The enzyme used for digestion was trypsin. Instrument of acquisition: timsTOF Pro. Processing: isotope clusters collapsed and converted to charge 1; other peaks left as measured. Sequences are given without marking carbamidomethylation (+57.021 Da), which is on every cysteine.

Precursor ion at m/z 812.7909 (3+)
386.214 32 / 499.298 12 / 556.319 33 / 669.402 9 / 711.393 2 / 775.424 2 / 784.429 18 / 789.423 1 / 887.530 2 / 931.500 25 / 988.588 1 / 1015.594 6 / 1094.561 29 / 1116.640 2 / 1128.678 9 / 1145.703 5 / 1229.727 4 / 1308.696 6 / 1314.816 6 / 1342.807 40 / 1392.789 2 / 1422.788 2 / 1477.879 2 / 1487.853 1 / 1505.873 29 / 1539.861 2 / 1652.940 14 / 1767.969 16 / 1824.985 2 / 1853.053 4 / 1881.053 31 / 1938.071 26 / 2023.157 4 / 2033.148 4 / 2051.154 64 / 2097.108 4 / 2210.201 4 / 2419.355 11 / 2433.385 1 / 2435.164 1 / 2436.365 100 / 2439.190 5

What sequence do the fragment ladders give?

Given a precursor m/z of 812.7909 and a charge of 3+, the neutral mass equals 2435.351 Da.

y series from the C-terminal end, starting value H2O + H+ (19.018):
y? 386.214: +367.196 = an unread stretch
y? 499.298: +113.084 = L/I
y? 556.319: +57.021 = G
y? 669.402: +113.083 = L/I
y? 784.429: +115.027 = D
y? 931.500: +147.071 = F
y? 1094.561: +163.061 = Y
y? 1308.696: +214.135 = a gap that may be L/I + T (this step gives no order)
y? 2097.108: +788.412 = an unread stretch
y? 2210.201: +113.093 = L/I
Subtracting the last y ion from MH+: 226.16 = perhaps L/I + L/I

b-ion series, N-terminus onward, starting at 1.007 (a proton):
b? 887.530: +886.523 = an unread stretch
b? 1015.594: +128.064 = Q
b? 1128.678: +113.084 = L/I
b? 1342.807: +214.129 = a gap that may be L/I + T (this step gives no order)
b? 1505.873: +163.066 = Y
b? 1652.940: +147.067 = F
b? 1767.969: +115.029 = D
b? 1881.053: +113.084 = L/I
b? 1938.071: +57.018 = G
b? 2051.154: +113.083 = L/I
Delta mass, final b ion to full peptide (MH+ minus water): 367.19 = an unread stretch

The complement of y 2097.108 lies 547.27 from b 887.530: an unread stretch

Putting the steps together: [226.16]L[547.27]QL[214.129]YFDLGL[367.196]. This is not a full sequence. Read L as L or I.

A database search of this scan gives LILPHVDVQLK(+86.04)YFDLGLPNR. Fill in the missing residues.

226.16 Da is LI, whose residues add up to 226.168.
547.27 Da is PHVDV, whose residues add up to 547.275.
214.129 Da is K(+86.04), whose residues add up to 214.132.
367.196 Da is PNR, whose residues add up to 367.197.
Peptide mass: 2435.358 Da (calculated).

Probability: 90%
Peak assignments:
386.214  y3
499.298  y4
556.319  y5
669.402  y6
711.393  y11^2+
775.424  y12^2+
784.429  y7
887.530  b8
931.500  y8
1015.594  b9
1094.561  y9
1128.678  b10
1308.696  y10
1314.816  a11
1342.807  b11
1477.879  a12
1487.853  b12-H2O
1505.873  b12
1652.940  b13
1767.969  b14
1853.053  a15
1881.053  b15
1938.071  b16
2023.157  a17
2033.148  b17-H2O
2051.154  b17
2097.108  y17
2210.201  y18
2436.365  p